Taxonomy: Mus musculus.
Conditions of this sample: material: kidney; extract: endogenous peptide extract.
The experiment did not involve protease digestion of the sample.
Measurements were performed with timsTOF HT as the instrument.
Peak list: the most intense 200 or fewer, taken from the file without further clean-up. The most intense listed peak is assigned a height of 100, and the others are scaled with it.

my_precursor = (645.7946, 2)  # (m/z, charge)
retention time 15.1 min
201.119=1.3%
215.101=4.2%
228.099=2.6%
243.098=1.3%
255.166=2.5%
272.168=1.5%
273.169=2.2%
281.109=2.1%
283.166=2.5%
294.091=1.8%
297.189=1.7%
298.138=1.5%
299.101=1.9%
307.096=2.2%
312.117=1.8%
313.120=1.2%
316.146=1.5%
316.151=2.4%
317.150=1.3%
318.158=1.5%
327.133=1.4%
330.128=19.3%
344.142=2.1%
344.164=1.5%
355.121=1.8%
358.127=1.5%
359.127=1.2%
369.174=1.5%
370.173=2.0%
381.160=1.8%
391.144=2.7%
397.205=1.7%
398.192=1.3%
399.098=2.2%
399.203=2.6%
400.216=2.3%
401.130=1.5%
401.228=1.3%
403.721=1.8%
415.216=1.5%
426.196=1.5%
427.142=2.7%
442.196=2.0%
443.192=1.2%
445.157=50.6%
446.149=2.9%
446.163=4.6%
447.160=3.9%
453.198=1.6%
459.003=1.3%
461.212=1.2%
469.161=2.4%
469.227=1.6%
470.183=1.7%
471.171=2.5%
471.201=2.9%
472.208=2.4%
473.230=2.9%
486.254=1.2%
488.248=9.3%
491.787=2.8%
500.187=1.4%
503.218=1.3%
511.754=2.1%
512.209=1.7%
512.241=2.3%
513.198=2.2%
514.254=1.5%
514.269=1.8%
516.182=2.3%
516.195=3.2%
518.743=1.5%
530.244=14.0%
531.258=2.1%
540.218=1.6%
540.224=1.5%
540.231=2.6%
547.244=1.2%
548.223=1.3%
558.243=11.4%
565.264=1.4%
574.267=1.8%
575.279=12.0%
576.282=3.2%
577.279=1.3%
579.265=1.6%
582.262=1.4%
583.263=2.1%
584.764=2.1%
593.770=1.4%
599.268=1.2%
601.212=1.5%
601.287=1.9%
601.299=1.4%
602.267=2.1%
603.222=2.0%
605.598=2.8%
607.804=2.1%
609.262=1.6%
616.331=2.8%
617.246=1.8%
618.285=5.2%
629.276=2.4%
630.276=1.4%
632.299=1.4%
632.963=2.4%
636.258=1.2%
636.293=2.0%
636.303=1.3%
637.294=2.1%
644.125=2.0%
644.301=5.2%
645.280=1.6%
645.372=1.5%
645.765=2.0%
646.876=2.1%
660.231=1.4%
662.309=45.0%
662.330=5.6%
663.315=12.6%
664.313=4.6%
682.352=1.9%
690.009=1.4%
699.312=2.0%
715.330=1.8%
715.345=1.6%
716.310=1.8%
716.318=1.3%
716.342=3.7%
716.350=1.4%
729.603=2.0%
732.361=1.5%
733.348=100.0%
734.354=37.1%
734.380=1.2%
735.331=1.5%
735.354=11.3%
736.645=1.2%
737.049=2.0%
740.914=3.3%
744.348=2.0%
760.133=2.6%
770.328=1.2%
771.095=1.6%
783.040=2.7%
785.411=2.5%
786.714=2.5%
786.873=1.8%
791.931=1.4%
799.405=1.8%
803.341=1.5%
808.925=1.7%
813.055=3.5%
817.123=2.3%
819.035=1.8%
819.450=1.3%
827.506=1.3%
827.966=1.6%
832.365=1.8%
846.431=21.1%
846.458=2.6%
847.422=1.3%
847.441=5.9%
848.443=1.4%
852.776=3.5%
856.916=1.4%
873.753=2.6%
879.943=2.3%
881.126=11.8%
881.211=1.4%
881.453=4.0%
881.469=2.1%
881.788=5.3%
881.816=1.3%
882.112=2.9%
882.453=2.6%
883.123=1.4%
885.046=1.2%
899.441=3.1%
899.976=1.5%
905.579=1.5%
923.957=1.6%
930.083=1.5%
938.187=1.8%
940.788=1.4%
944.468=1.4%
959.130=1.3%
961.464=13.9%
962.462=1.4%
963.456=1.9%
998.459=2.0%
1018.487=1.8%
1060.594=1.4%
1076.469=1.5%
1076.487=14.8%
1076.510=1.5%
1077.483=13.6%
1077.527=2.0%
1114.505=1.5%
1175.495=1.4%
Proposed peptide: DVDDIASSTDRP
Estimated probability: 99%
PTMs: none
Molecular formula: C51H83N15O24
Theoretical neutral mass: 1289.5735 Da
Precursor mass error: +0.9 ppm
Bonds covered: 8 of 11
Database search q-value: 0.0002
Source protein: Peroxisomal bifunctional enzyme (Ehhadh, Q9DBM2)
Taxon: Mus musculus
Neutral mass: 1289.575 Da
Explained peaks: 215.101 (b2); 272.168 (y2); 312.117 (b3-18); 330.128 (b3); 370.173 (y3-17); 391.144 (internal-SSTD); 427.142 (b4-18); 445.157 (b4); 446.163 (b4 M+1); 488.248 (y4); 530.244 (a5); 540.231 (b5-18); 558.243 (b5); 575.279 (y5); 576.282 (y5 M+1); 579.265 (b11-18(2+)); 601.287 (a6); 629.276 (b6); 630.276 (b6 M+1); 662.309 (y6); 663.315 (y6 M+1); 664.313 (y6 M+2); 715.330 (y7-18); 716.310 (b7); 716.318 (y7-17); 733.348 (y7); 734.354 (y7 M+1); 735.354 (y7 M+2); 803.341 (b8); 846.431 (y8); 847.441 (y8 M+1); 848.443 (y8 M+2); 961.464 (y9); 962.462 (y9 M+1); 1076.487 (y10); 1077.483 (y10 M+1)